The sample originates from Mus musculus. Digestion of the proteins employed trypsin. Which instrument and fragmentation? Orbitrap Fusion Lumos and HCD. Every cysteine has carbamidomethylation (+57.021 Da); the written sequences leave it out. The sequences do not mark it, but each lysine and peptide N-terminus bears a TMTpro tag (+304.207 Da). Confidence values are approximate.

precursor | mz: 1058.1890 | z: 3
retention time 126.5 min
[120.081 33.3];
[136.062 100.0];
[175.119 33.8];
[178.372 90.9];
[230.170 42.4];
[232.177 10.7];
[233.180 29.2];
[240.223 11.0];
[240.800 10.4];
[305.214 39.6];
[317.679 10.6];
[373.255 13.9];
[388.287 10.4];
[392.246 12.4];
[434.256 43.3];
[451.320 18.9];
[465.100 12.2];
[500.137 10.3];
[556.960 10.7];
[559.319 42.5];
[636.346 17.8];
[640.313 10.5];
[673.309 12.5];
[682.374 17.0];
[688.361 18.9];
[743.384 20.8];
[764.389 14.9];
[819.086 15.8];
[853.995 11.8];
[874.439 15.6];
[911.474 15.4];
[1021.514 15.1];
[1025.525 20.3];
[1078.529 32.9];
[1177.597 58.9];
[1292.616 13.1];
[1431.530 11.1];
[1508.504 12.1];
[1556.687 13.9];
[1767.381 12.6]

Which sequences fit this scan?
EFTTQNQKS[Phospho]QDVGFWEGEVVR [firm]

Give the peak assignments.
120.081,immonium F
175.119,y1
305.214,whole tag
373.255,y3
434.256,b1
559.319,y5
682.374,b3
688.361,y6
874.439,y7
911.474,b5
1021.514,y8
1025.525,b6
1078.529,y9
1177.597,y10
1292.616,y11

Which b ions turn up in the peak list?
b1, b3, b5 and b6.

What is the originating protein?
LIM domain and actin-binding protein 1 (Lima1, Q9ERG0), residues 712 to 732.

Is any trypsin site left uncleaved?
1 missed: after K8.